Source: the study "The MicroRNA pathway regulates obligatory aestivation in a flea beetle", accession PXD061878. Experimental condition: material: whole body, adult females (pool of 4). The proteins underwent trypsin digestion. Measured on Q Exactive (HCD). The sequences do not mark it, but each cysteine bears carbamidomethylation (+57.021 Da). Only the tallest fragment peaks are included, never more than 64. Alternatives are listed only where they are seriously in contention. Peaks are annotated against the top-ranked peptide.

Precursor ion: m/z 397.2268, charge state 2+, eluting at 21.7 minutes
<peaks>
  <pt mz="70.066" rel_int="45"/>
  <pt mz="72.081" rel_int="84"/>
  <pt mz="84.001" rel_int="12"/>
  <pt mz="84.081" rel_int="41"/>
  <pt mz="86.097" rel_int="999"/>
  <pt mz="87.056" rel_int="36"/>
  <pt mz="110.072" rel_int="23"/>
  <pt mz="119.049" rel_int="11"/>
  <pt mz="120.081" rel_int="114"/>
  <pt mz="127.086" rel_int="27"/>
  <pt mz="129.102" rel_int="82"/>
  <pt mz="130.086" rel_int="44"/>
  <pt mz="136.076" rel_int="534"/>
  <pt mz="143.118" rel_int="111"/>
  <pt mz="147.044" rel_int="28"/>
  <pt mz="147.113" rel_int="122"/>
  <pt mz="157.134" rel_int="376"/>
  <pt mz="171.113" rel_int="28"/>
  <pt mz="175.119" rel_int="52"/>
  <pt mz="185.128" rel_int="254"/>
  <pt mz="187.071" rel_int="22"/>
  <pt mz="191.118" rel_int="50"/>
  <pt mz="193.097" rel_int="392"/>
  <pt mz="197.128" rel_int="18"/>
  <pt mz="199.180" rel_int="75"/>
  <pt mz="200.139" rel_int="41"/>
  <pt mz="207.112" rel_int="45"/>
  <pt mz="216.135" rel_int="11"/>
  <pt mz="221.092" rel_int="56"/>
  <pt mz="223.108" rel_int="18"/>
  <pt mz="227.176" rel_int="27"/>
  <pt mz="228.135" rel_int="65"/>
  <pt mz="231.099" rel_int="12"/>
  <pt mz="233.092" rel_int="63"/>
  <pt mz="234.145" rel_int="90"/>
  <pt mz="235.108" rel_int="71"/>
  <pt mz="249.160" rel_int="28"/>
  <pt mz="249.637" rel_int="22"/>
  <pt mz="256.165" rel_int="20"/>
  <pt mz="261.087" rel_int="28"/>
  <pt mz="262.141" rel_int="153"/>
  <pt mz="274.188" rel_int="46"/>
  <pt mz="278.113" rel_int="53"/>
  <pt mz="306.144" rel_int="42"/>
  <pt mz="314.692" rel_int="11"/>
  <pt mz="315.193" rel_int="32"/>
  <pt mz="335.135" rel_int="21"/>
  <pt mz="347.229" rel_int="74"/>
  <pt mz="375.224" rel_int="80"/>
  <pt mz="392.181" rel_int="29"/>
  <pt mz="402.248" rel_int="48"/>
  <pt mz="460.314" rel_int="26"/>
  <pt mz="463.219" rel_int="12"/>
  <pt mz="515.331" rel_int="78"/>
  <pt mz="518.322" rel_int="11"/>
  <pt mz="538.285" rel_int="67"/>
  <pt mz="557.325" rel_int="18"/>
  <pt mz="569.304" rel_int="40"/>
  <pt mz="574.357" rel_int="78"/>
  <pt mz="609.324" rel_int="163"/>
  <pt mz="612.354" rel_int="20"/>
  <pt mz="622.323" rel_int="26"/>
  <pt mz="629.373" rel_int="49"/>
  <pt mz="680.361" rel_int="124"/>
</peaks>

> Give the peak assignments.
86.097 [L/I immonium] | 136.076 [Y immonium] | 157.134 [a2] | 185.128 [b2] | 609.324 [y5] | 262.141 [y2] | 680.361 [y6] | 147.113 [y1] | 129.102 [y1-H2O] | 375.224 [y3] | 235.108 [internal AY] | 538.285 [y4] | 207.112 [internal AY-CO] | 130.086 [y1-NH3] | 306.144 [internal AAY] | 84.081 [K-NH3 immonium] | 392.181 [internal YLD] | 256.165 [b3] | 463.219 [internal AYLD]

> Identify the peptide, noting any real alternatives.
LAAYLDK
Certainty: 0.99

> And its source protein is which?
ATP synthase subunit b (PSYICH_LOCUS14847, A0A9P0GLN1), residues 294 to 300; number of other genes with the same peptide: 1.

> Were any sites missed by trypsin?
None.

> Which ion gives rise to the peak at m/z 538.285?
mz=538.285; ion=y4; description=the last 4 residues (YLDK), charge 1+

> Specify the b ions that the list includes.
b2 and b3.